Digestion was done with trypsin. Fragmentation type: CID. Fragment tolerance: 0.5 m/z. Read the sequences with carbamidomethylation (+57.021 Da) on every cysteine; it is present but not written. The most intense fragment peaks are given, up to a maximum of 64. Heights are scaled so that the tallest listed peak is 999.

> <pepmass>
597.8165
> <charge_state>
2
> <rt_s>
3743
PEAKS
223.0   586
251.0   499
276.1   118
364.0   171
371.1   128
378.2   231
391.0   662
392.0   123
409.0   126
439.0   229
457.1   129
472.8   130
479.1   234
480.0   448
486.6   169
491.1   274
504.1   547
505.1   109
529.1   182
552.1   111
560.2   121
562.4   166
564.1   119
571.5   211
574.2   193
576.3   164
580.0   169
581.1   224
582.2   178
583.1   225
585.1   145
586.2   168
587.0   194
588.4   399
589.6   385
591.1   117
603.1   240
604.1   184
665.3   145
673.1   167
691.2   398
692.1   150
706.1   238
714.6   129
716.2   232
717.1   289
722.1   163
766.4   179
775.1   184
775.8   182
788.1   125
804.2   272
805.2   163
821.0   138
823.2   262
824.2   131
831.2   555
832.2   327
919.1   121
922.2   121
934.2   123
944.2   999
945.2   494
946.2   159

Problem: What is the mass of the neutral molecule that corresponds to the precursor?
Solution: The m/z less the proton mass (1.00728), all multiplied by 2, is 1193.618 Da.

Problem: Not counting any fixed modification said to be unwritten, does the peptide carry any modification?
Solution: No.

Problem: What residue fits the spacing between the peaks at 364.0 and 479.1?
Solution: A gap of 115.1 fits aspartate (D), residue mass 115.0.

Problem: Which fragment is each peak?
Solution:
mz,ion
276.1,y2 +EK
391.0,y3 +D
504.1,y4 +I
603.1,y5 +V
716.2,y6 +L
831.2,y7 +D
944.2,y8 +L
472.8,y8²⁺
251.0,b2 +SY
364.0,b3 +L
479.1,b4 +D
691.2,b6 +LV
804.2,b7 +I
574.2,b5-H2O
673.1,b6-H2O
223.0,a2
588.4,precursor-H2O²⁺
392.0,y3 M+1
505.1,y4 M+1
692.1,b6 M+1
805.2,b7 M+1
832.2,y7 M+1
945.2,y8 M+1

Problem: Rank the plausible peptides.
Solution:
1. SYLDLVIDEK | confident

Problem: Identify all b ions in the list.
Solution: b2, b3, b4, b6 and b7.

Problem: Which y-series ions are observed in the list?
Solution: y2, y3, y4, y5, y6, y7 and y8.

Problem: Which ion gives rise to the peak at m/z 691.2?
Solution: The peak at m/z 691.2 comes from b6, that is, the first 6 residues (SYLDLV), charge 1+.